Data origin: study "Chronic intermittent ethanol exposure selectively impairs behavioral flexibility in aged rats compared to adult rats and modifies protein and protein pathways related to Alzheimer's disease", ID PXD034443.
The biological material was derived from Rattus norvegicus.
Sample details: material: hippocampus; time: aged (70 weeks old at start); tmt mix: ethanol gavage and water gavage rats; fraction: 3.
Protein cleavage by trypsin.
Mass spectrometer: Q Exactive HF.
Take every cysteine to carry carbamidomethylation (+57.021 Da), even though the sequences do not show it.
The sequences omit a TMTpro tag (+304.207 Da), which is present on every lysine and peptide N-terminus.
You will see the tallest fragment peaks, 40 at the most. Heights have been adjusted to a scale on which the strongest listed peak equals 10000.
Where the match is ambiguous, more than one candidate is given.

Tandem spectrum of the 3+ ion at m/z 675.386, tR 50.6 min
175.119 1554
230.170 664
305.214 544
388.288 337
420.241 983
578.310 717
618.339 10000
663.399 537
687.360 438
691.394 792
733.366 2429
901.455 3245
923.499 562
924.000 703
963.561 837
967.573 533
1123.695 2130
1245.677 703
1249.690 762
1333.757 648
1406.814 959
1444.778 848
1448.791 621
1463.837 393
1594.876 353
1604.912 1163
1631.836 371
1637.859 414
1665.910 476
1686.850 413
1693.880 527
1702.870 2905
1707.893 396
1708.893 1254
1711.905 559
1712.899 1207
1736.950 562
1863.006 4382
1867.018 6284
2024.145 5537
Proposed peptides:
  DTGIKPAN[+0.9840]GMAAIR (firm, 99%)
Bond coverage: 11 of 13 | From protein: Solute carrier family 15 member 2 (Slc15a2, Q63424) | Taxon: Rattus norvegicus | Observed mass: 2023.136 Da | Order not shown by the fragments: T2-G3, P6-A7
Assignments:
175.119,y1+ +R
618.339,y6+
733.366,y7+ +N[+0.9840]
901.455,y9+ +PA
1333.757,y10+ +K
1604.912,y13+ +TGI
420.241,b1+ +D
578.310,b3+ +TG
691.394,b4+ +I
1123.695,b5+ +K
1406.814,b8+ +PAN[+0.9840]
1463.837,b9+ +G
1594.876,b10+ +M
1665.910,b11+ +A
1736.950,b12+ +A
663.399,a4+
2024.145,precursor+
305.214,tag ion